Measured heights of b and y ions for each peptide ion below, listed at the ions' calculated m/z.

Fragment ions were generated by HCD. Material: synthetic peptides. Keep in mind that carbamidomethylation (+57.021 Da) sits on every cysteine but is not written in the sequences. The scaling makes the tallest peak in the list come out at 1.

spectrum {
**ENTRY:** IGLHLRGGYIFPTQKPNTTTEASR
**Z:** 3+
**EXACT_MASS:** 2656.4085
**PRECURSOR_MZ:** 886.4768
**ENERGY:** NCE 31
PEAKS
mz[171.11]=0.02 (b2)
mz[175.12]=0.04 (y1)
mz[262.15]=0.02 (y2)
mz[333.19]=0.03 (y3)
mz[421.26]=0.02 (b4)
mz[484.28]=0.12 (b9++)
mz[488.74]=0.04 (y9++)
mz[540.82]=0.13 (b10++)
mz[552.79]=0.09 (y10++)
mz[563.28]=0.03 (y5)
mz[614.35]=0.11 (b11++)
mz[662.88]=0.03 (b12++)
mz[664.33]=0.05 (y6)
mz[690.44]=0.01 (b6)
mz[713.40]=0.04 (b13++)
mz[715.87]=0.15 (y13++)
mz[765.37]=0.03 (y7)
mz[777.43]=0.03 (b14++)
mz[789.40]=0.06 (y14++)
mz[841.48]=0.06 (b15++)
mz[879.42]=0.05 (y8)
mz[890.01]=0.02 (b16++)
mz[967.55]=0.08 (b9)
mz[976.47]=1.00 (y9)
mz[1080.63]=0.17 (b10)
mz[1104.56]=0.10 (y10)
mz[1227.70]=0.37 (b11)
mz[1232.62]=0.04 (y11)
mz[1333.67]=0.04 (y12)
mz[1425.80]=0.04 (b13)
mz[1430.72]=0.11 (y13)
mz[1553.86]=0.02 (b14)
}

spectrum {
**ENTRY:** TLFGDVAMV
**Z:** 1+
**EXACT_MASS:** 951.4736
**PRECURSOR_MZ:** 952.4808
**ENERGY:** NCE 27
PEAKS
mz[215.14]=0.22 (b2)
mz[249.13]=0.08 (y2)
mz[320.16]=0.06 (y3)
mz[362.21]=0.14 (b3)
mz[534.26]=0.68 (b5)
mz[534.26]=0.68 (y5)
mz[591.28]=0.17 (y6)
mz[633.32]=0.65 (b6)
mz[704.36]=1.00 (b7)
mz[738.35]=0.23 (y7)
mz[835.40]=0.42 (b8)
}

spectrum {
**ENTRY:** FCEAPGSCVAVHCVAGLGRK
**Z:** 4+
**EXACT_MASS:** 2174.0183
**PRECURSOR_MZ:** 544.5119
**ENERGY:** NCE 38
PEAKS
mz[147.11]=0.14 (y1)
mz[301.19]=0.02 (y6++)
mz[308.11]=0.56 (b2)
mz[360.24]=0.22 (y3)
mz[437.15]=0.44 (b3)
mz[499.27]=0.76 (y9++)
mz[508.19]=0.62 (b4)
mz[530.34]=0.57 (y5)
mz[548.81]=0.19 (y10++)
mz[556.62]=0.22 (y16+++)
mz[584.32]=0.37 (y11++)
mz[601.38]=0.82 (y6)
mz[633.86]=0.25 (y12++)
mz[662.26]=0.13 (b6)
mz[700.45]=0.56 (y7)
mz[713.87]=0.16 (y13++)
mz[749.29]=0.03 (b7)
mz[757.39]=0.13 (y14++)
mz[785.90]=0.25 (y15++)
mz[834.43]=0.13 (y16++)
mz[860.48]=1.00 (y8)
mz[909.32]=0.03 (b8)
mz[997.54]=0.51 (y9)
mz[1096.60]=0.12 (y10)
mz[1167.64]=0.13 (y11)
mz[1266.71]=0.02 (y12)
}

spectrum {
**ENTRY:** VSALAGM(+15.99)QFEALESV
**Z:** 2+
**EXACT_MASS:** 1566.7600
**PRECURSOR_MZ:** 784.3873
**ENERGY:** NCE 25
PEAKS
mz[118.09]=0.21 (y1)
mz[187.11]=0.09 (b2)
mz[205.12]=1.00 (y2)
mz[258.14]=0.09 (b3)
mz[334.16]=0.26 (y3)
mz[371.23]=0.16 (b4)
mz[442.27]=0.13 (b5)
mz[447.24]=0.11 (y4)
mz[518.28]=0.06 (y5)
mz[646.32]=0.12 (b7)
mz[647.32]=0.10 (y6)
mz[774.38]=0.14 (b8)
mz[921.45]=0.13 (b9)
mz[1050.49]=0.37 (b10)
mz[1121.53]=0.94 (b11)
mz[1126.51]=0.07 (y10)
mz[1234.61]=0.32 (b12)
mz[1363.66]=0.17 (b13)
}

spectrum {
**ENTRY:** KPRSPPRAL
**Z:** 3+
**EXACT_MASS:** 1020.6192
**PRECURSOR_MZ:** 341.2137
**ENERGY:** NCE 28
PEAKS
mz[132.10]=0.01 (y1)
mz[203.14]=0.01 (y2)
mz[235.15]=0.01 (b4++)
mz[277.18]=0.01 (y5++)
mz[283.67]=0.01 (b5++)
mz[332.20]=0.01 (b6++)
mz[359.24]=0.01 (y3)
mz[398.74]=0.01 (y7++)
mz[410.25]=0.01 (b7++)
mz[447.27]=1.00 (y8++)
mz[456.29]=0.03 (y4)
mz[553.35]=0.03 (y5)
mz[640.38]=0.04 (y6)
}